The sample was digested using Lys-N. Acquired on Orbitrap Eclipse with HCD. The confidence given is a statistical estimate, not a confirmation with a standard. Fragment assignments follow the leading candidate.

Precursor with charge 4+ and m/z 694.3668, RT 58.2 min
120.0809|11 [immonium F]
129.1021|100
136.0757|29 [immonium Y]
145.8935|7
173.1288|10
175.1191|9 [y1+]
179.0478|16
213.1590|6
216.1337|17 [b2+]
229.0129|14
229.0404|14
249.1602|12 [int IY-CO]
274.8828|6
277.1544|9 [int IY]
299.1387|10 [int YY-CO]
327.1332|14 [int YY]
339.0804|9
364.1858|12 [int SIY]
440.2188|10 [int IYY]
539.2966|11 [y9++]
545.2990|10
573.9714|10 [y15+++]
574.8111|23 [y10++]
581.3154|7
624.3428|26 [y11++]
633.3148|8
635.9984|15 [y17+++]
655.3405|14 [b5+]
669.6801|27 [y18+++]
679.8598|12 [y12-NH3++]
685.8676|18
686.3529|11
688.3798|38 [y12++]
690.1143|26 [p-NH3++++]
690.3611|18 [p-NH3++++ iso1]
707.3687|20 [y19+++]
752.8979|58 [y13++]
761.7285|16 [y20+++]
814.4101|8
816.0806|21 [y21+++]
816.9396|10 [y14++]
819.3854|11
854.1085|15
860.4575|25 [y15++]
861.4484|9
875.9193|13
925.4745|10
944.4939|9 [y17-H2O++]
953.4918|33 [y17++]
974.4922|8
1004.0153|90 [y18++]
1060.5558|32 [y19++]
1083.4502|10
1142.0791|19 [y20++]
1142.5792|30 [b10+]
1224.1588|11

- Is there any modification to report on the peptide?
  No, none to report.

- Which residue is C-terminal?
  Arginine, written R.

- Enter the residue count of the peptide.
  The peptide has 24 residues.

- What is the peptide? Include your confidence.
  - KSIYYITGESKEQVANSAFVERVR (99%)